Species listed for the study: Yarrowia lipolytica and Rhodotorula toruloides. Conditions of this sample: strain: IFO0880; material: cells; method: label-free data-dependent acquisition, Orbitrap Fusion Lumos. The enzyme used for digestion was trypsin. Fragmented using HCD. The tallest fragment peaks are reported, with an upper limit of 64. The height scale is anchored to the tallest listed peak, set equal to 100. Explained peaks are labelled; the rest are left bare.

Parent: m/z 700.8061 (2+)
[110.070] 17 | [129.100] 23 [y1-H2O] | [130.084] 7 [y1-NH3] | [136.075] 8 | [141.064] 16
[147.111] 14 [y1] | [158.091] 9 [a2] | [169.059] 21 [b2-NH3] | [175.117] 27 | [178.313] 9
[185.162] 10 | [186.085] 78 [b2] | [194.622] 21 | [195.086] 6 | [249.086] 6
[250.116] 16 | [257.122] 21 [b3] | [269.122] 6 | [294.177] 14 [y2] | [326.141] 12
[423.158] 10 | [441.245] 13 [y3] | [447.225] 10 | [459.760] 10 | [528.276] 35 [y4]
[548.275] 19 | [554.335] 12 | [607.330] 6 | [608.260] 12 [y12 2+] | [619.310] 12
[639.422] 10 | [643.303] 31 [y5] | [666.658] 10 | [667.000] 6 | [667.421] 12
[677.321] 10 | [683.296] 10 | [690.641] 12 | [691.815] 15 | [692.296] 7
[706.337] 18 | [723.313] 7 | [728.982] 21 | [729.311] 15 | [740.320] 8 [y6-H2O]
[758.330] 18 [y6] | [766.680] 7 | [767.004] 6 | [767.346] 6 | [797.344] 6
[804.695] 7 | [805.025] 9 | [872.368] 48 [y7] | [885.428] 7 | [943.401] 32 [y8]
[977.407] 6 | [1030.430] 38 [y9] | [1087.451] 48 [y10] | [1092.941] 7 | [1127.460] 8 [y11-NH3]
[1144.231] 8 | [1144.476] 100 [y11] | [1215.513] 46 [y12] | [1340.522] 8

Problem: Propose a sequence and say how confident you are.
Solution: ANAGGSANDDSFFK
Match probability: 0.99

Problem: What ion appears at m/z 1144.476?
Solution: Ion y11 is the peak at m/z 1144.476: the last 11 residues (GGSANDDSFFK), charge 1+.

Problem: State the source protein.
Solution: RHTO0S05e09098g1_1 (RHTO0S_05e09098g, A0A061AZY0, Rhodotorula toruloides), residues 142 to 155 (not unique: other genes encoding it, 2).

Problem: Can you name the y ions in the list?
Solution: y1, y2, y3, y4, y5, y6, y7, y8, y9, y10, y11 and y12.

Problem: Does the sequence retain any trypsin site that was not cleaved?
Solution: None.